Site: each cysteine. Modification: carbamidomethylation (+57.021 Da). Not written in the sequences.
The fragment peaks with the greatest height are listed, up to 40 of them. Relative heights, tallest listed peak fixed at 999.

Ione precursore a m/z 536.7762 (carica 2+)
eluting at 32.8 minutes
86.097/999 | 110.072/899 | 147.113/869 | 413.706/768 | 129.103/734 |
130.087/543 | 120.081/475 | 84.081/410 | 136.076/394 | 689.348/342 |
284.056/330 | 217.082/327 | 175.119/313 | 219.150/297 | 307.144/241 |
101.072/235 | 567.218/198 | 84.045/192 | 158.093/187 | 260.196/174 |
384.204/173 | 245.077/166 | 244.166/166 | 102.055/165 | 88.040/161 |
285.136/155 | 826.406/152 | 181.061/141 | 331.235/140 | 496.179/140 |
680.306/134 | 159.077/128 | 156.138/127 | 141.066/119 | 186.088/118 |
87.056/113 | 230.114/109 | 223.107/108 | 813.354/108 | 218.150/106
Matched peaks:
imm(L/I) 86.097
imm(H) 110.072
y1 147.113
y8 2+ 413.706
y1-H2O 129.103
y1-NH3 130.087
imm(F) 120.081
imm(K-NH3) 84.081
y7 689.348
internal-ED-CO 217.082
a2 219.150
imm(E-H2O) 84.045
y2 260.196
b3 384.204
internal-ED 245.077
imm(E) 102.055
imm(D) 88.040
internal-FH 285.136
y8 826.406
y3 331.235
b8 813.354
Rank 1: VFHGGEDALK
Match probability: 99%
Modifications: none | Calculated monoisotopic mass: 1071.5349 Da | Intensity explained: 71% | Backbone bonds with an ion: 5 of 9 | Species: Caenorhabditis elegans | Precursor neutral mass: 1071.538 Da | Order not shown by the fragments: V1-F2, G4-D7

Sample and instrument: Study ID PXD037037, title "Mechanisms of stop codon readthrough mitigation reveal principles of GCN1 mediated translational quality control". Species in the dataset: Caenorhabditis elegans and Homo sapiens. Cleaved with trypsin. Acquired on Q Exactive HF with HCD.